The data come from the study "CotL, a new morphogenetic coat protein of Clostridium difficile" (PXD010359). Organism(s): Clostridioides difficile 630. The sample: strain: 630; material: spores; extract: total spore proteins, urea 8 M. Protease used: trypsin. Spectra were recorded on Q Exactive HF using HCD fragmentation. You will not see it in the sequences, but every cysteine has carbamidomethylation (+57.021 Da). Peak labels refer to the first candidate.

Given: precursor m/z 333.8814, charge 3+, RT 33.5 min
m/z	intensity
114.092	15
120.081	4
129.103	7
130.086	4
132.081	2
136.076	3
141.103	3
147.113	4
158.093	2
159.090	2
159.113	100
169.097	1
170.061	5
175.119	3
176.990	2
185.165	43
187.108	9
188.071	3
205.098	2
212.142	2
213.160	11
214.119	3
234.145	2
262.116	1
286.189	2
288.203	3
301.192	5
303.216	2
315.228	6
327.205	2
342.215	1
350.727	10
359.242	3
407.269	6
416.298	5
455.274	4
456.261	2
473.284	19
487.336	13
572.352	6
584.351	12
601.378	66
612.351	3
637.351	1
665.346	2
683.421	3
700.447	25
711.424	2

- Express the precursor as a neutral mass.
  First m/z − 1.00728, then × 3: 998.622 Da.

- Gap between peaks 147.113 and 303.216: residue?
  Spacing 156.103 -> arginine (R), residue mass 156.101.

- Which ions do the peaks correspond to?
  y1: 147.113
y2: 303.216
y3: 416.298
y4: 487.336
y5: 601.378
y5^2: 301.192
y6: 700.447
y6^2: 350.727
y7^2: 407.269
b2: 187.108
y1-18: 129.103
y1-17: 130.086
y2-17: 286.189
y6-17: 683.421
y6-17^2: 342.215
b2-18: 169.097
a2: 159.113
internal VI-28: 185.165
internal VI: 213.160
internal VN: 214.119
internal IVN: 327.205
internal NALR: 455.274

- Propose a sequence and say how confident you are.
  SVIVNALRK [99%]

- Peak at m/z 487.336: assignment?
  Peak m/z 487.336 -> y4: the last 4 residues (ALRK), charge 1+.

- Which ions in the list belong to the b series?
  b2.